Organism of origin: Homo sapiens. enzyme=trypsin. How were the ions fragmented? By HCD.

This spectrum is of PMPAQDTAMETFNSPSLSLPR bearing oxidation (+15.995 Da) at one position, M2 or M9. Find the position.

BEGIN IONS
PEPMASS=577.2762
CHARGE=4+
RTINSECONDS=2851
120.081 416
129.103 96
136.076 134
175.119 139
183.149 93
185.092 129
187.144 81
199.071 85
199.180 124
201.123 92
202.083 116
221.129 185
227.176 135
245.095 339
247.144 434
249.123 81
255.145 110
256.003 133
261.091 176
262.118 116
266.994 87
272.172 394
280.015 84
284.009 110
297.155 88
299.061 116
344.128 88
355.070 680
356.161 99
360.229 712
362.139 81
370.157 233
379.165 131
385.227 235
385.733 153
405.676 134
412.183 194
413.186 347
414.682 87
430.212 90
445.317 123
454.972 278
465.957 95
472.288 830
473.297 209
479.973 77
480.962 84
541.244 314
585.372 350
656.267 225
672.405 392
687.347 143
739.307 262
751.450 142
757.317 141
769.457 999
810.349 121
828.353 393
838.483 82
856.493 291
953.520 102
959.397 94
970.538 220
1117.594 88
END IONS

Take b2 at 245.095, b4 at 413.186 and b8 at 828.353: this evidence fits M2 and not M9. The modified residue is M2: PM(+15.99)PAQDTAMETFNSPSLSLPR.

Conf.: very strong, 99%
Fragment annotation:
ion	m/z
y1	175.119
y2	272.172
y4	472.288
y5	585.372
y6	672.405
y7	769.457
y8	856.493
y9	970.538
y10	1117.594
b2	245.095
b4	413.186
b5	541.244
b6	656.267
b7	757.317
b8	828.353
b9	959.397
y2-NH3	255.145
y7-H2O	751.450
y8-H2O	838.483
b7-H2O	739.307
b8-H2O	810.349
int. SP	185.092
int. SL	201.123
int. NS	202.083
int. TF-CO	221.129
int. TF	249.123
int. ME	261.091
int. FN	262.118
int. PAQ	297.155
int. MET-H2O	344.128
int. MET	362.139
int. PAQD	412.183
imm(F)	120.081